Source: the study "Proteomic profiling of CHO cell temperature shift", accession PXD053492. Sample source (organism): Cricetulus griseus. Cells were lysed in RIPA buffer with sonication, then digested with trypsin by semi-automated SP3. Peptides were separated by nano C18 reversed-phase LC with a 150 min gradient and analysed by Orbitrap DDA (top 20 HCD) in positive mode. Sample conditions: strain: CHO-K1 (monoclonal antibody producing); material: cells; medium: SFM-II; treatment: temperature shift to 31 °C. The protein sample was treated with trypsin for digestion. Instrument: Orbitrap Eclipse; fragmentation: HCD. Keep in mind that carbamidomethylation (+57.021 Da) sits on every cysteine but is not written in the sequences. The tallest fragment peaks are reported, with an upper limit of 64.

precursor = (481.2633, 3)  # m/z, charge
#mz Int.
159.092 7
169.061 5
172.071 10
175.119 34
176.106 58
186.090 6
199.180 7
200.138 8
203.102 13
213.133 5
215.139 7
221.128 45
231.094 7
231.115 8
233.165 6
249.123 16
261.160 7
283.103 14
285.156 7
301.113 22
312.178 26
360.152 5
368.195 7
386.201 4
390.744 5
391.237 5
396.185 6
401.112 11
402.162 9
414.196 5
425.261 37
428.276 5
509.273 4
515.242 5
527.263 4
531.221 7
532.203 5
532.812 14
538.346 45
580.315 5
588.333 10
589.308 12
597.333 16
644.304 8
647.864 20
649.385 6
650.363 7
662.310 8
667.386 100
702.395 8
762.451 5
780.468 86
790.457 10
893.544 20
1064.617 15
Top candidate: FTEGNILELLHR [99%]
Molecular formula: C65H104N18O19
Error: -3.1 ppm
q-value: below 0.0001
Neutral mass: 1440.768 Da
Interpreted peaks: int(GN) = 172.071; y1 = 175.119; y3++ = 213.133; a2 = 221.128; b2-H2O = 231.115; b2 = 249.123; y4-NH3++ = 261.160; int(EGN-H2O) = 283.103; int(GNI) = 285.156; int(EGN) = 301.113; y2 = 312.178; b3-H2O = 360.152; y6++ = 390.744; int(TEGN) = 402.162; int(EGNI) = 414.196; y3 = 425.261; b5-H2O = 531.221; b5-NH3 = 532.203; y9++ = 532.812; y4 = 538.346; y10-H2O++ = 588.333; y10++ = 597.333; b6-H2O = 644.304; y11++ = 647.864; y5-H2O = 649.385; y5-NH3 = 650.363; b6 = 662.310; y5 = 667.386; y6-H2O = 762.451; y6 = 780.468; y7 = 893.544; y9 = 1064.617